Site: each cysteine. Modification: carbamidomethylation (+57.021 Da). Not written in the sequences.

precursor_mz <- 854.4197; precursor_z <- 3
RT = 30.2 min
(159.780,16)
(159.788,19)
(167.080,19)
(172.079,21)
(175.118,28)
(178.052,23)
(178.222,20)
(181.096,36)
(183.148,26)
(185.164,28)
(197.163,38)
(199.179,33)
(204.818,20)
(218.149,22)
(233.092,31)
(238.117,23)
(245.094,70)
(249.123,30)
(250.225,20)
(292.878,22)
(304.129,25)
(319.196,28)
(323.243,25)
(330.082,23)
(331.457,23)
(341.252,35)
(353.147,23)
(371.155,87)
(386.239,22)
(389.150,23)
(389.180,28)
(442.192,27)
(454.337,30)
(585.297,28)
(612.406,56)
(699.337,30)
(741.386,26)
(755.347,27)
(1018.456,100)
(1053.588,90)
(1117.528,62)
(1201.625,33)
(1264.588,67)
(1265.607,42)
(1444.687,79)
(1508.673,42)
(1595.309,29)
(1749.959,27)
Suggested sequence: KVIISAPSADAPM[+15.9949]FVM[+31.9898]GVNHETAK (prob. 0.30); alternatively KVIISAPSADAP[+15.9949]MFVM[+31.9898]GVNHETAK (prob. 0.05)
Same sequence; the site is what is uncertain.
Observed mass: 2560.237 Da
Interpreted peaks (top candidate): 218.149 -> y2; 319.196 -> y3; 323.243 -> b3-H2O; 341.252 -> b3; 371.155 -> int PSAD; 442.192 -> int PSADA; 454.337 -> b4; 585.297 -> y5; 612.406 -> b6; 699.337 -> y6; 1018.456 -> y9; 1053.588 -> b11; 1117.528 -> y10; 1264.588 -> y11; 1444.687 -> y13-CH4SO; 1508.673 -> y13

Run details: Species: Flavobacterium johnsoniae UW101. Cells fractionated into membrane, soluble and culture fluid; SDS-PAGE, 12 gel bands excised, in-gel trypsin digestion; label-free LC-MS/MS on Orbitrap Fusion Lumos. The sample: strain: UW101; material: soluble fraction; extract: SDS-PAGE gel bands, trypsin digest. The peptides result from digestion with trypsin. Measurements were performed with Orbitrap Fusion Lumos as the instrument.